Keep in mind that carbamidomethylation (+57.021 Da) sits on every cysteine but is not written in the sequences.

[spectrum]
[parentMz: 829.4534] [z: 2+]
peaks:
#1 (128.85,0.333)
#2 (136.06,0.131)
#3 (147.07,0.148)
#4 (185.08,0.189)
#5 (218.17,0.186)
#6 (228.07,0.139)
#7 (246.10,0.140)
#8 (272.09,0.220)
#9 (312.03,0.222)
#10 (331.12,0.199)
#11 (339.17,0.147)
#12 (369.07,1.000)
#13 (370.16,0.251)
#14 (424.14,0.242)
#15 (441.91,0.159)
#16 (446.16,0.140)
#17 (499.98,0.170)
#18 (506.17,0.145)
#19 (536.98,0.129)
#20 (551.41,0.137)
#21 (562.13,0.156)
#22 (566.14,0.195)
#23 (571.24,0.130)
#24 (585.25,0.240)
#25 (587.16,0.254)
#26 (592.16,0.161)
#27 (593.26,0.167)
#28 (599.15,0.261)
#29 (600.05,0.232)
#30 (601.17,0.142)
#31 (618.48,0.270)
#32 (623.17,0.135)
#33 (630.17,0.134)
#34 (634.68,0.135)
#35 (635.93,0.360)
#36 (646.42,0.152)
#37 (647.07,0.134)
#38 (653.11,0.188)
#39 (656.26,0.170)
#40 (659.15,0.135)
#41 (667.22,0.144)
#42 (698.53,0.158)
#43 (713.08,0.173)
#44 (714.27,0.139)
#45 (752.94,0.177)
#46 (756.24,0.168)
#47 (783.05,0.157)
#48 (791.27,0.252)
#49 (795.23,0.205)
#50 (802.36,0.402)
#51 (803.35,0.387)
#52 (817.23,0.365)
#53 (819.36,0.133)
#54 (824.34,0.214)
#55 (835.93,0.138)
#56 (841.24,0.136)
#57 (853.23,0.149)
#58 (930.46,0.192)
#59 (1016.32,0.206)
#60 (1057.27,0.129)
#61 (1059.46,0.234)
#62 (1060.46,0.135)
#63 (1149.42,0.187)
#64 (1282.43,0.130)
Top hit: [-17.0265]-QSLGMVEKPIFNLAK
Confidence: 0.99
Also possible: none in contention
PTMs: cyclisation to pyroglutamate on the N-terminus; Mass error: +0.8 ppm; Explained intensity: 30%; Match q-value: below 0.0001; From protein: Uncharacterized protein (Tery_3815, Q10Y15); Precursor neutral mass: 1656.892 Da
Assignments: 128.85 y1-18, 147.07 y1, 218.17 y2, 312.03 b3, 331.12 y3, 369.07 b4, 370.16 b4+i, 499.98 b5, 592.16 y5, 599.15 b6, 802.36 y7, 930.46 y8, 1059.46 y9, 1060.46 y9+i

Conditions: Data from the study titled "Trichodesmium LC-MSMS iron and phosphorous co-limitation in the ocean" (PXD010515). Organism of origin: Trichodesmium erythraeum IMS101. Conditions of this sample: strain: IMS101. Proteolytic enzyme: trypsin. The instrument in this experiment was Orbitrap Fusion. MS2 resolution: low (0.5 m/z tolerance).